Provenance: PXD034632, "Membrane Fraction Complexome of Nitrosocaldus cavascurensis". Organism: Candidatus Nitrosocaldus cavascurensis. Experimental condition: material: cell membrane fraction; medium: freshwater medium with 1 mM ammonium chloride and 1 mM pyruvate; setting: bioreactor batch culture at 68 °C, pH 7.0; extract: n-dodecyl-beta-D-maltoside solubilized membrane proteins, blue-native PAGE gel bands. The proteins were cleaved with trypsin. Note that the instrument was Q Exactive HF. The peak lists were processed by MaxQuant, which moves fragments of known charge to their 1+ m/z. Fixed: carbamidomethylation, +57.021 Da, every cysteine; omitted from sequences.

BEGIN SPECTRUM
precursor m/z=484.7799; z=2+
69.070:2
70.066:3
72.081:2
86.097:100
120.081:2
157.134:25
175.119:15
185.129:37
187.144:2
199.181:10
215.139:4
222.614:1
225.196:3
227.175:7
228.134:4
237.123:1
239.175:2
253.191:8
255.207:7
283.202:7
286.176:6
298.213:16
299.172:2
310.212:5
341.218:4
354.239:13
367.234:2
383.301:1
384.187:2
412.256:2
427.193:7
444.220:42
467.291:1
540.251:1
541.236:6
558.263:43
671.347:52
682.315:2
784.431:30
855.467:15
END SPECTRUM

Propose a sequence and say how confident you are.
LAILNPGDR, 0.99

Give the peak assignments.
m/z 86.097: imm. L/I
m/z 671.347: y6
m/z 558.263: y5
m/z 444.220: y4
m/z 185.129: b2
m/z 784.431: y7
m/z 157.134: a2
m/z 298.213: b3
m/z 175.119: y1
m/z 855.467: y8
m/z 199.181: IL-CO internal
m/z 227.175: IL internal
m/z 427.193: y4-NH3
m/z 541.236: y5-NH3
m/z 228.134: LN internal
m/z 341.218: ILN internal
m/z 70.066: imm. P
m/z 412.256: AILN internal
m/z 222.614: y4²⁺
m/z 540.251: y5-H2O

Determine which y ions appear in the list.
y1, y4, y5, y6, y7 and y8.

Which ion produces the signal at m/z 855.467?
Ion y8 is the peak at m/z 855.467: the last 8 residues (AILNPGDR), charge 1+.

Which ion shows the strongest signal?
The ion at m/z 86.097 is imm. L/I, corresponding to the immonium ion of leucine or isoleucine.

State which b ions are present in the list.
b2 and b3.